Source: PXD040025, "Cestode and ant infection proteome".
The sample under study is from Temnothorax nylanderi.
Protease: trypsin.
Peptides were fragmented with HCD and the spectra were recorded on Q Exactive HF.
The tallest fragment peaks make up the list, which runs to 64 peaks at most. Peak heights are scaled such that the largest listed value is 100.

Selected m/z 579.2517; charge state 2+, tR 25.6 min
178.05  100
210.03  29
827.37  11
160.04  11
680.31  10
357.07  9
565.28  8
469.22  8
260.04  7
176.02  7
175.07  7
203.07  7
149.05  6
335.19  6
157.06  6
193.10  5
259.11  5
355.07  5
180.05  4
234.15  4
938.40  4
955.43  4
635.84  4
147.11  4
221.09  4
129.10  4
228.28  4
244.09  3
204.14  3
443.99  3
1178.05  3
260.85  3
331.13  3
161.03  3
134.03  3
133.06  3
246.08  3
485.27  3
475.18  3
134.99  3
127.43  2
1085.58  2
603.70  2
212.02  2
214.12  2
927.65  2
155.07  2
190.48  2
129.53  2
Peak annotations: 129.10 (y1-H2O); 147.11 (y1); 175.07 (a2); 203.07 (b2); 234.15 (y2); 331.13 (b3); 335.19 (y3); 469.22 (y8-H2O++); 565.28 (y5); 680.31 (y6); 827.37 (y7); 938.40 (y8-NH3); 955.43 (y8)
Sequence: SDQFDTETSK, probability 99%
Modifications: none; Chemical formula: C47H72N12O22; Error: +0.4 ppm; Cleavages seen: 7 of 9; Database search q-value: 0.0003; Neutral mass: 1156.489 Da